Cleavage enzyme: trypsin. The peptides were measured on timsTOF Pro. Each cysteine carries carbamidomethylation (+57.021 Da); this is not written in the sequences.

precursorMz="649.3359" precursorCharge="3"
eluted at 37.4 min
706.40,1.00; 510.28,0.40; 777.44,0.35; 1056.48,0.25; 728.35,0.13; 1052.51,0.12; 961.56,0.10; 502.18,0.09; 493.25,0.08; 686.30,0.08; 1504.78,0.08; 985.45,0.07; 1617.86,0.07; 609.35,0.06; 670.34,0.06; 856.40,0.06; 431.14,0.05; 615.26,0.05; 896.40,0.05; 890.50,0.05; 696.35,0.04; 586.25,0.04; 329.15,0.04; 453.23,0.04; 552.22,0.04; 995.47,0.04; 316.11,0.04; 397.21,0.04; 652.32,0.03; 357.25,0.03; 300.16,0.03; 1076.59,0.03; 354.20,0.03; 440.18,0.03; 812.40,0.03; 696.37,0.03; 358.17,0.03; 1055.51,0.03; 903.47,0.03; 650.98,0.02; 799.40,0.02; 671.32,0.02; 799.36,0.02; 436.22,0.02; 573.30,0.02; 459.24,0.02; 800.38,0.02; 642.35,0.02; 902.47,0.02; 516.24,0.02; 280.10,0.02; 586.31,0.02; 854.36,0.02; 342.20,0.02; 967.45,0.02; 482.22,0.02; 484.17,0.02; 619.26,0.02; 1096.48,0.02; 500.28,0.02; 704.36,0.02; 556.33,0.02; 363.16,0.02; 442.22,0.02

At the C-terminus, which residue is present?
R = arginine.

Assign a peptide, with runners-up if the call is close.
AAGELLDEADAIAPVPTHR
Confidence in the match: near certain
Alternative assignments: n/a

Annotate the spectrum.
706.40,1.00 y(6); 510.28,0.40 y(4); 777.44,0.35 y(7); 1056.48,0.25 b(11); 728.35,0.13 n/a; 1052.51,0.12 n/a; 961.56,0.10 y(9); 502.18,0.09 n/a; 493.25,0.08 y(4)-NH3; 686.30,0.08 n/a; 1504.78,0.08 y(14); 985.45,0.07 b(10); 1617.86,0.07 y(15); 609.35,0.06 y(5); 670.34,0.06 b(7); 856.40,0.06 n/a; 431.14,0.05 int. DEAD; 615.26,0.05 n/a; 896.40,0.05 n/a; 890.50,0.05 n/a; 696.35,0.04 y(13) 2+; 586.25,0.04 n/a; 329.15,0.04 b(4); 453.23,0.04 n/a; 552.22,0.04 n/a; 995.47,0.04 n/a; 316.11,0.04 int. DEA; 397.21,0.04 n/a; 652.32,0.03 b(7)-H2O; 357.25,0.03 n/a; 300.16,0.03 int. GEL; 1076.59,0.03 y(10); 354.20,0.03 n/a; 440.18,0.03 n/a; 812.40,0.03 n/a; 696.37,0.03 n/a; 358.17,0.03 n/a; 1055.51,0.03 n/a; 903.47,0.03 n/a; 650.98,0.02 n/a; 799.40,0.02 b(8); 671.32,0.02 n/a; 799.36,0.02 n/a; 436.22,0.02 n/a; 573.30,0.02 n/a; 459.24,0.02 n/a; 800.38,0.02 n/a; 642.35,0.02 n/a; 902.47,0.02 y(17) 2+; 516.24,0.02 n/a; 280.10,0.02 n/a; 586.31,0.02 n/a; 854.36,0.02 n/a; 342.20,0.02 n/a; 967.45,0.02 b(10)-H2O; 482.22,0.02 n/a; 484.17,0.02 n/a; 619.26,0.02 n/a; 1096.48,0.02 n/a; 500.28,0.02 n/a; 704.36,0.02 n/a; 556.33,0.02 n/a; 363.16,0.02 n/a; 442.22,0.02 n/a

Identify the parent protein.
Amidophosphoribosyltransferase family protein (CCNA_00873, A0A0H3C5S9), residues 132 to 150.